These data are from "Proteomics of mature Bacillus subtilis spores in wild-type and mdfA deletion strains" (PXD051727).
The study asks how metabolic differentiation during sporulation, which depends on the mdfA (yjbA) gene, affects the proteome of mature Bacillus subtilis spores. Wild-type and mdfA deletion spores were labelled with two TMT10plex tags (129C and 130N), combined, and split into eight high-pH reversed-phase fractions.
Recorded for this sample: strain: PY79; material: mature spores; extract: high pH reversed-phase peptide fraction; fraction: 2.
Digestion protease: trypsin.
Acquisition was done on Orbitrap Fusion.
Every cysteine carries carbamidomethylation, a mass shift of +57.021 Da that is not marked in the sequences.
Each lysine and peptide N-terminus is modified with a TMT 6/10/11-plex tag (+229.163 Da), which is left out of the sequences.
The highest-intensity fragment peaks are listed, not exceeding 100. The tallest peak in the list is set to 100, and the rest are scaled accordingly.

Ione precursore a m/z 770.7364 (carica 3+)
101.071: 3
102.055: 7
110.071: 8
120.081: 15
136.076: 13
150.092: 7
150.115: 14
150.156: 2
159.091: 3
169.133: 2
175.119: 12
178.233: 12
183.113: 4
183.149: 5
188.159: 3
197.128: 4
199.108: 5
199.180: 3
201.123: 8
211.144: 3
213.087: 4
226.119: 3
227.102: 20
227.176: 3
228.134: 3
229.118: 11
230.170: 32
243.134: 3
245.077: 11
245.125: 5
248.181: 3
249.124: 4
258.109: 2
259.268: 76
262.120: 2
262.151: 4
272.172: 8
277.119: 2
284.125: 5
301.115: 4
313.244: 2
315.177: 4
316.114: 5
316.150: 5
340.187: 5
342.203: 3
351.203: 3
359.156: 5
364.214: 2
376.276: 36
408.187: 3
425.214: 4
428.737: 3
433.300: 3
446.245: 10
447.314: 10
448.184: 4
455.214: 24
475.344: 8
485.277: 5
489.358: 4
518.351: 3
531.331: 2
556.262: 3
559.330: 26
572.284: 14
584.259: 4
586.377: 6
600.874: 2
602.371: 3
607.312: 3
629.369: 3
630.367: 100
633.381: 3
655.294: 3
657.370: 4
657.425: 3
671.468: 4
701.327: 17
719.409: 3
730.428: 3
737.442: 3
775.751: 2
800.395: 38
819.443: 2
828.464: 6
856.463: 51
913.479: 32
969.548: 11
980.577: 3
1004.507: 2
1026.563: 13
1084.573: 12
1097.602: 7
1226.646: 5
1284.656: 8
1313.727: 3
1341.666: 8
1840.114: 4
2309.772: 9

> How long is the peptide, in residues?
Number of residues: 18.

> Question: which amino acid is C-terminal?
Arginine [R].

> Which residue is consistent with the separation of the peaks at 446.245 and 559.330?
Delta = 113.085; match: leucine or isoleucine (L/I) (residue mass 113.084).

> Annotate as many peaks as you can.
{"175.119": "y(1)", "262.151": "y(2)", "425.214": "y(3)", "572.284": "y(4)", "701.327": "y(5)", "800.395": "y(6)", "913.479": "y(7)", "1026.563": "y(8)", "1097.602": "y(9)", "1226.646": "y(10)", "1341.666": "y(11)", "446.245": "b(2)", "559.330": "b(3)", "630.367": "b(4)", "856.463": "b(6)", "969.548": "b(7)", "1084.573": "b(8)", "1284.656": "b(10)", "245.125": "y(2)-17", "408.187": "y(3)-17", "531.331": "a(3)", "602.371": "a(4)", "828.464": "a(6)", "199.108": "int(PE-28)", "199.180": "int(LI-28)", "201.123": "int(IN[Deamidated]-28)", "227.102": "int(PE)", "227.176": "int(LI)", "229.118": "int(IN[Deamidated])", "243.134": "int(EL)", "245.077": "int(N[Deamidated]E)", "249.124": "int(EF-28)", "277.119": "int(EF)", "316.114": "int(N[Deamidated]EA)", "340.187": "int(PEI)", "342.203": "int(IVE)", "455.214": "int(PEIN[Deamidated])", "584.259": "int(PEIN[Deamidated]E)", "655.294": "int(PEIN[Deamidated]EA)", "102.055": "imm(E)", "120.081": "imm(F)", "136.076": "imm(Y)", "230.170": "cleaved tag"}

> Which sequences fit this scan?
SELAPEIN[Deamidated]EALIVEFYSR (prob. 99%)

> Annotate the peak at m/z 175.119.
Ion y(1) is the peak at m/z 175.119: the last residue (R), charge 1+.

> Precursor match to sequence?
The theoretical m/z is 770.7404, which gives an error of -5.2 ppm.

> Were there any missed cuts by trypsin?
Missed cleavages: none.

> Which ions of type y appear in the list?
y1, y2, y3, y4, y5, y6, y7, y8, y9, y10 and y11.